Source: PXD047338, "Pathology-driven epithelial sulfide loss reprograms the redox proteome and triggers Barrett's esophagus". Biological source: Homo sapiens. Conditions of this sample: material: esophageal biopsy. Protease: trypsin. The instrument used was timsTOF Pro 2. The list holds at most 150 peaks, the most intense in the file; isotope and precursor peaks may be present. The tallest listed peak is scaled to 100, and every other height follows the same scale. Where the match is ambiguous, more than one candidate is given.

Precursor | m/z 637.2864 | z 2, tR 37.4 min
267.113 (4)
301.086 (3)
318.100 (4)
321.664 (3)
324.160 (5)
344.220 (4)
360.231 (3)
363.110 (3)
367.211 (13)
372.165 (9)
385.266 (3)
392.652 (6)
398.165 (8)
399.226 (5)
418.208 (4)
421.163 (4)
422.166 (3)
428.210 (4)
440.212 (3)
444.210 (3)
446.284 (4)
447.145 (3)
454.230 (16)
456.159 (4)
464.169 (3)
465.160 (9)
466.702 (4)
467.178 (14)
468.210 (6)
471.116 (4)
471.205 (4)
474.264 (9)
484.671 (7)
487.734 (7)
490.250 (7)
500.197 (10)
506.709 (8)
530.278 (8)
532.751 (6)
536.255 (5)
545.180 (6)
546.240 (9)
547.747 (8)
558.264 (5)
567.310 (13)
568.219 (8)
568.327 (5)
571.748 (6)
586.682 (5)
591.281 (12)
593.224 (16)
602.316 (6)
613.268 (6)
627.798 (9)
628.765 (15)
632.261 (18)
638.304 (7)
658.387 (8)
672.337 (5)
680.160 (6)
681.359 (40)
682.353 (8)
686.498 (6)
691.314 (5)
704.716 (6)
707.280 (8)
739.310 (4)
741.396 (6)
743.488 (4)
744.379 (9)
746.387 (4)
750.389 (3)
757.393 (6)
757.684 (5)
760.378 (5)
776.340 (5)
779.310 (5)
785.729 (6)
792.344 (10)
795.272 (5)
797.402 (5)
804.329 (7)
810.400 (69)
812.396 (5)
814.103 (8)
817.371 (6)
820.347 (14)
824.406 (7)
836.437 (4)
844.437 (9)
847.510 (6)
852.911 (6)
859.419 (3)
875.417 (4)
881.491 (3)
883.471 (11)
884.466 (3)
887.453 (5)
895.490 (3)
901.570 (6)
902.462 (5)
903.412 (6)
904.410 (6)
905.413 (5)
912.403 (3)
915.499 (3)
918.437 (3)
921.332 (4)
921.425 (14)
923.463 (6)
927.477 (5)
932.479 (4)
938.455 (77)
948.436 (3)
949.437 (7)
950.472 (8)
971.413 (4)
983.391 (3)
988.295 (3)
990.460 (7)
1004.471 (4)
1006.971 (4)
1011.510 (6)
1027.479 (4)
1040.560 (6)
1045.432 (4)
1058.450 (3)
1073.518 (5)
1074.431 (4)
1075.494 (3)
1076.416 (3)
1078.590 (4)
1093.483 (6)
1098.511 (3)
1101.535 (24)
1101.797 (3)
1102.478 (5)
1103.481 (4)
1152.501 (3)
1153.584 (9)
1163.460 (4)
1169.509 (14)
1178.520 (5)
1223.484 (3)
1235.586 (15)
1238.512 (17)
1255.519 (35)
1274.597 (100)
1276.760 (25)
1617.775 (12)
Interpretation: DGYQENISGKY (99%)
Formula: C55H80N14O21; Monoisotopic mass: 1272.5622 Da; Share of listed intensity explained: 24%; Bond coverage: 6 of 10; Protein match: Sciellin (SCEL, O95171); Residues: 593-603; Neutral mass: 1272.558 Da; Cleavage: one end was not made by the enzyme; Stretches of unproven order: D1-G2, S8-Y11
Annotation: 454.230 = y4 | 567.310 = y5 +I | 681.359 = y6 +N | 810.400 = y7 +E | 938.455 = y8 +Q | 1101.535 = y9 +Y | 464.169 = b4 | 593.224 = b5 +E | 820.347 = b7 +NI | 921.425 = y8-NH3 | 447.145 = b4-NH3 | 628.765 = prec-NH3++ | 444.210 = int ENIS